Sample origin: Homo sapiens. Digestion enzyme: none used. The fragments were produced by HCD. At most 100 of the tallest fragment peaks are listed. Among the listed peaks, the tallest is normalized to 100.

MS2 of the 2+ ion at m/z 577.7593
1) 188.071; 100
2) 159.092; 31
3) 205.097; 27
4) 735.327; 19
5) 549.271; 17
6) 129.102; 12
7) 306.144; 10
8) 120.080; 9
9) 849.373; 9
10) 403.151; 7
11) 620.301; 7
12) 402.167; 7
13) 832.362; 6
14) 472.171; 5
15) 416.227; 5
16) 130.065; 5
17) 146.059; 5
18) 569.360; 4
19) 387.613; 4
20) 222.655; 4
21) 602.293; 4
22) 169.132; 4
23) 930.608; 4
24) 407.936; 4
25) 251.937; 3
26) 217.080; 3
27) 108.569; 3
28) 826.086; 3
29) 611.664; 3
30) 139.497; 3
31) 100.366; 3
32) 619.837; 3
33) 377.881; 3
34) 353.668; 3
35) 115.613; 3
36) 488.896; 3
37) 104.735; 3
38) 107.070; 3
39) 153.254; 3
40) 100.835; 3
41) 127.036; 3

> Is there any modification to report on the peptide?
No, none to report.

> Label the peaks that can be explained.
y1 +W 205.097
y2 +T 306.144
b5 549.271
b6 +A 620.301
b7 +D 735.327
b8 +N 849.373
b4-H2O 416.227
b6-H2O 602.293
imm. F 120.080
imm. W 159.092

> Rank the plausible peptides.
KGFTDADNTW
Assignment confidence: near certain

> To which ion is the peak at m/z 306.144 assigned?
The peak at m/z 306.144 belongs to y2, i.e. the last 2 residues (TW), charge 1+.

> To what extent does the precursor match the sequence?
The mass error is 0.0 ppm, as the calculated m/z is 577.7593.